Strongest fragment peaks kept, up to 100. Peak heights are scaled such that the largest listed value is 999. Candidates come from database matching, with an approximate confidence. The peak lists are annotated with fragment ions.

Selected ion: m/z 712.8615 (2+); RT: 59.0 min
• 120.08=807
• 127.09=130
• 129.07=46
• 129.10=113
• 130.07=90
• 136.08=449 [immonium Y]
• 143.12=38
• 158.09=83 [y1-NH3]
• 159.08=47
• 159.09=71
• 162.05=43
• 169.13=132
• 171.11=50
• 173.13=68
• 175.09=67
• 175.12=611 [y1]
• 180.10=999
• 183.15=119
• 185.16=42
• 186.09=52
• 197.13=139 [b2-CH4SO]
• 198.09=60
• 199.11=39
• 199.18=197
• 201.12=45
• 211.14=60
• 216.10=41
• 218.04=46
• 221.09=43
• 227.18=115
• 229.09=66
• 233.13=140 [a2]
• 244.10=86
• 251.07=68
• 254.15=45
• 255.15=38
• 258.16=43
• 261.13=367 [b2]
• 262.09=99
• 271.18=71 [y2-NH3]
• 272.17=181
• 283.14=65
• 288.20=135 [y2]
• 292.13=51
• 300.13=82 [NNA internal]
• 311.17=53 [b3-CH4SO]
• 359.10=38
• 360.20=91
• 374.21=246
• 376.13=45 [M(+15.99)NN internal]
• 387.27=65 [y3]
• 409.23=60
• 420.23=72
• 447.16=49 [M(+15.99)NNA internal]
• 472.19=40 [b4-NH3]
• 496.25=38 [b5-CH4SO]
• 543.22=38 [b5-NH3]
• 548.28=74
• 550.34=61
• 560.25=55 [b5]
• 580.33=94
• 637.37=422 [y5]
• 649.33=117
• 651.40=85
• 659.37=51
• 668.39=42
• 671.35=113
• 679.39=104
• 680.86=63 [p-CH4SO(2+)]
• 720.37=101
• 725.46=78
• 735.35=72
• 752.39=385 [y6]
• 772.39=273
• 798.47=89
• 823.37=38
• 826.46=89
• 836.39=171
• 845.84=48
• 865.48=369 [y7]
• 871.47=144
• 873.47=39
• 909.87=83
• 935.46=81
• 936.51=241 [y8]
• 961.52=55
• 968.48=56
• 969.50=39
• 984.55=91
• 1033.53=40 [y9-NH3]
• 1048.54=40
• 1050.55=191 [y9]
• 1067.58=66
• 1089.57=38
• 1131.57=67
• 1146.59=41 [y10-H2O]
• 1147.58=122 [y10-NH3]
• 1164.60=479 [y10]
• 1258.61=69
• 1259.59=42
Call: LM(+15.99)NNALDSYVIR
How sure: 99%
PTMs: oxidation on M2
Monoisotopic mass: 1423.7130 Da
Precursor mass error: -3.2 ppm
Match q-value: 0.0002
Species: Salpingoeca rosetta
Neutral mass: 1423.708 Da
Residues the ladder does not order: L1-M2, S8-Y9
Likely co-fragmented peptide: LIM(+15.99)LVTGM(+15.99)ENIR (2+, m/z 711.38): b2 227.18, b3 374.21, y7 836.39, y8 935.46, y9 1048.54

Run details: The protease here was trypsin.